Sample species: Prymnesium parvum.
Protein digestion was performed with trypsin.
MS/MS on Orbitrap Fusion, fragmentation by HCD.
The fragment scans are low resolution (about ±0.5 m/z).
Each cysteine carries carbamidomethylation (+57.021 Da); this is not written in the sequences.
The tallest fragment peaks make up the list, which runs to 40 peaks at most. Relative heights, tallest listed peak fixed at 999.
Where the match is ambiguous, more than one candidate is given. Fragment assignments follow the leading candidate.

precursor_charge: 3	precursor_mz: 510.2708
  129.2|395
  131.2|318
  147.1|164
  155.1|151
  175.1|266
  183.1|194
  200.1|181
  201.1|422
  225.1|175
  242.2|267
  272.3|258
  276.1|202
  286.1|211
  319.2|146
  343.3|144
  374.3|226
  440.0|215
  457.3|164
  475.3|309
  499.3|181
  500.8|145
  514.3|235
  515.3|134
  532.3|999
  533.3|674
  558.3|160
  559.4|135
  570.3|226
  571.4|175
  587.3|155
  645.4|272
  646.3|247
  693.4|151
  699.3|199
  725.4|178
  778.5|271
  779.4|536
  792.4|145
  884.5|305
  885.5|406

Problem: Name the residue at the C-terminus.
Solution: R, arginine.

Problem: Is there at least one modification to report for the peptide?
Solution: No modifications to list.

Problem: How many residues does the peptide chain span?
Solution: Length: 14 residues.

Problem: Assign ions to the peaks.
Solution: 175.1 [y1]; 225.1 [b2-NH3]; 242.2 [b2]; 286.1 [y2-NH3 or b5^2]; 343.3 [a3]; 374.3 [y3]; 457.3 [y4-H2O]; 475.3 [y4]; 499.3 [b4 or b9^2]; 514.3 [y5-H2O]; 532.3 [y5]; 570.3 [b5]; 645.4 [y6]; 884.5 [b8]

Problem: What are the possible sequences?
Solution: KLEQAQADIGTAQR 0.99

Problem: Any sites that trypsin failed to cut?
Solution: Missed after K1; count 1.